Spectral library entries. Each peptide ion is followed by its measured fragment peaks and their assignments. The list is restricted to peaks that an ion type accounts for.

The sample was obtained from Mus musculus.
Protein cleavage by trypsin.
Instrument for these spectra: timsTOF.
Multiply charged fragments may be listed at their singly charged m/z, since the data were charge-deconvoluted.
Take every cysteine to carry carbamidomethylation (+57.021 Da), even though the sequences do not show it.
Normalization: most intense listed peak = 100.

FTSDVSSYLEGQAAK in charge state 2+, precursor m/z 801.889
120.081 100 Imm-F
129.102 51 y1-H2O
130.086 26 y1-NH3
136.076 45 Imm-Y
147.113 45 y1
221.129 52 a2
231.114 28 b2-H2O
249.123 38 b2
304.114 18 TSD internal
318.145 13 b3-H2O
451.180 26 b4
474.269 28 y5
603.313 22 y6
716.398 36 y7
879.461 20 y8
966.490 30 y9
1053.520 93 y10
1152.590 12 y11
1354.651 21 y13
Match confidence: confident, 99%